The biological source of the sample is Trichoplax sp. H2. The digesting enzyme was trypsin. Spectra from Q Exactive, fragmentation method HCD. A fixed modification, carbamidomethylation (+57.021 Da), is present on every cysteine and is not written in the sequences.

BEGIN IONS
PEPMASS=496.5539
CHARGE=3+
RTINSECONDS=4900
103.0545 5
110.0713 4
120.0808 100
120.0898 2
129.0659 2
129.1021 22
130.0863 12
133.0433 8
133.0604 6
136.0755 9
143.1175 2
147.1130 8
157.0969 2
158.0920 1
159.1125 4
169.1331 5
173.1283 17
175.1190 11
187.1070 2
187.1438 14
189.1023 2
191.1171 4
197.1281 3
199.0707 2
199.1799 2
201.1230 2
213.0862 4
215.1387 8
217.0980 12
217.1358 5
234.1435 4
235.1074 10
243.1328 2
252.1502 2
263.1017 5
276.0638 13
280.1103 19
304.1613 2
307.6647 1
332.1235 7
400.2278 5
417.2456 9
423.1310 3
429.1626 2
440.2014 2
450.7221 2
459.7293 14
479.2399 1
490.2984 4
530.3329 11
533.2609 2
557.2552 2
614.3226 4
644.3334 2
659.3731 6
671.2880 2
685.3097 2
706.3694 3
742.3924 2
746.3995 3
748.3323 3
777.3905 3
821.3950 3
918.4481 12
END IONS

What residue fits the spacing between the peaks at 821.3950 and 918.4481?
They sit 97.0531 apart, and that matches proline (P) (residue mass 97.0528).

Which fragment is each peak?
  120.08 immonium F
  129.10 y1-H2O
  459.73 y8^2
  276.06 int(DC)
  918.45 y8
  130.09 y1-NH3
  235.11 a2
  133.04 immonium C(cam)
  147.11 y1
  263.10 b2
  490.30 y4
  213.09 int(PD)
  234.14 y2
  423.13 b3
  821.40 y7
  706.37 y6
  533.26 y9^2
  685.31 int(PDTDKQ)
  557.26 int(PDTDK)
  450.72 y8-H2O^2
  429.16 int(PDTD)

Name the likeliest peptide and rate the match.
FDCFPDTDKQSK
Chance of being right: 99%
Close rivals: none

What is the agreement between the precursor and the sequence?
Expected m/z 496.5539; deviation 0.0 ppm.

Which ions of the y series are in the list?
y1, y2, y4, y6, y7, y8 and y9.